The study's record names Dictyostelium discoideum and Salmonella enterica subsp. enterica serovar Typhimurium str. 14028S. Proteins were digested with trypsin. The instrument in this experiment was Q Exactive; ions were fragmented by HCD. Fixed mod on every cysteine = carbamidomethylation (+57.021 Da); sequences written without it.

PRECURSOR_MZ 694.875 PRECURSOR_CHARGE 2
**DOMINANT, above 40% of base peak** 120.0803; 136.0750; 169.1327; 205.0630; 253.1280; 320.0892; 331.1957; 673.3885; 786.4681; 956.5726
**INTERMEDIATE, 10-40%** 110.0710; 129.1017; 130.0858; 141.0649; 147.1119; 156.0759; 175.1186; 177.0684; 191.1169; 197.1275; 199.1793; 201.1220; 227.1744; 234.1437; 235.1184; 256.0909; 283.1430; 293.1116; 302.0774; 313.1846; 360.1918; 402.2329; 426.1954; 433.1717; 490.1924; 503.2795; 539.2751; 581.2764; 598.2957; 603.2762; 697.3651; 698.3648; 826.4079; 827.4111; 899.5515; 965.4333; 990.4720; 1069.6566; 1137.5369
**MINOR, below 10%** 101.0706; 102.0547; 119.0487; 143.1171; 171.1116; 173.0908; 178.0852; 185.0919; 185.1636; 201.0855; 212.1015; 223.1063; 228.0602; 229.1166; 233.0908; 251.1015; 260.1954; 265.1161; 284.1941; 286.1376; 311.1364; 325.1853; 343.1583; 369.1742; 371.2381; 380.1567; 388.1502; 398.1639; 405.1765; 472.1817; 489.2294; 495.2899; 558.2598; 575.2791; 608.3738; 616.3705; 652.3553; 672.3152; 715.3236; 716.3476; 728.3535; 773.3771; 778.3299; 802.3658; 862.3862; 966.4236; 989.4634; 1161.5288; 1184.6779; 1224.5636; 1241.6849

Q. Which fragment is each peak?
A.
- 147.11: y1
- 234.14: y2
- 331.20: y3
- 402.23: y4
- 503.28: y5
- 673.39: y7
- 786.47: y8
- 899.55: y9
- 956.57: y10
- 1069.66: y11
- 1184.68: y12
- 205.06: b2
- 320.09: b3
- 433.17: b4
- 490.19: b5
- 603.28: b6
- 773.38: b8
- 129.10: y1-18
- 130.09: y1-17
- 313.18: y3-18
- 141.06: b2-64
- 256.09: b3-64
- 302.08: b3-18
- 369.17: b4-64
- 426.20: b5-64
- 472.18: b5-18
- 177.07: a2
- 405.18: a4
- 575.28: a6
- 284.19: LGL internal
- 286.14: GDL internal
- 343.16: GDLG internal

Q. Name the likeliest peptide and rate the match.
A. M[+15.9949]GDLGLLGITAPSK
Confidence: 99%
Lower-ranked matches: none

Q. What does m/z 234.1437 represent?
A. The signal at m/z 234.1437 corresponds to y2, namely the last 2 residues (SK), charge 1+.